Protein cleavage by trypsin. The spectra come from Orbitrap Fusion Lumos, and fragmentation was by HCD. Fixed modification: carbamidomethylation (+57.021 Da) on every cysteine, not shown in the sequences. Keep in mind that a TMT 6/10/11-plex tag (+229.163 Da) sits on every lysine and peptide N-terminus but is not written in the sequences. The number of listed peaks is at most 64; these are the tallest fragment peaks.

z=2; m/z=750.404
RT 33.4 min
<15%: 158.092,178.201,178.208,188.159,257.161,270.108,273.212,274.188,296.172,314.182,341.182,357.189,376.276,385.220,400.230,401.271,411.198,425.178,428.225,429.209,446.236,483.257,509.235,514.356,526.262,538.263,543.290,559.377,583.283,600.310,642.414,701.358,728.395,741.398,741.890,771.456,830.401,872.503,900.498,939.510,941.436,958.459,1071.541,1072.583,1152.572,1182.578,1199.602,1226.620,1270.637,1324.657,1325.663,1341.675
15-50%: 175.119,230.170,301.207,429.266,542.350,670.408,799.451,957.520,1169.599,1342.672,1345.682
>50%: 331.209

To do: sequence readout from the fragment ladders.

Since the precursor at m/z 750.404 has charge 2+, its neutral mass is 1498.793 Da.

Reading from the C-terminal end, the y series starts at water plus a proton (19.018):
y1 175.119: +156.101 = R
y2 274.188: +99.069 = V
y3 331.209: +57.021 = G
y4 446.236: +115.027 = D
y5 543.290: +97.054 = P
y6 600.310: +57.020 = G
y7 701.358: +101.048 = T
y8 830.401: +129.043 = E
y9 958.459: +128.058 = Q
y10 1071.541: +113.082 = L/I
y11 1199.602: +128.061 = Q
MH+ - last y ion: 300.20 = A with the terminal +229.16

The b series goes from the N-terminus, and its starting value is a proton (1.007):
b1 301.207: +300.200 = A with the terminal +229.16
b2 429.266: +128.059 = Q
b3 542.350: +113.084 = L/I
b4 670.408: +128.058 = Q
b5 799.451: +129.043 = E
b6 900.498: +101.047 = T
b7 957.520: +57.022 = G
b9 1169.599: +212.079 = a gap that may be D + P (this step gives no order)
b10 1226.620: +57.021 = G
Remaining mass between the last b ion and MH+ - H2O: 255.17 = a gap that may be R + V (this step gives no order)

For the matched peptide, AQLQETGPDGVR, the calculated mass is 1498.794 Da. Caveat: nothing in these steps tells L from I.

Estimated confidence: 0.99
Ion assignments: 175.119 -> y1; 274.188 -> y2; 331.209 -> y3; 446.236 -> y4; 543.290 -> y5; 600.310 -> y6; 701.358 -> y7; 830.401 -> y8; 958.459 -> y9; 1071.541 -> y10; 1199.602 -> y11; 301.207 -> b1; 429.266 -> b2; 542.350 -> b3; 670.408 -> b4; 799.451 -> b5; 900.498 -> b6; 957.520 -> b7; 1169.599 -> b9; 1226.620 -> b10; 158.092 -> y1-NH3; 257.161 -> y2-NH3; 314.182 -> y3-NH3; 428.225 -> y4-H2O; 429.209 -> y4-NH3; 526.262 -> y5-NH3; 583.283 -> y6-NH3; 941.436 -> y9-NH3; 1182.578 -> y11-NH3; 939.510 -> b7-H2O; 1152.572 -> b9-NH3; 273.212 -> a1; 401.271 -> a2; 514.356 -> a3; 642.414 -> a4; 771.456 -> a5; 872.503 -> a6; 741.398 -> prec-H2O 2+; 741.890 -> prec-NH3 2+; 270.108 -> int. GPD; 230.170 -> cleaved tag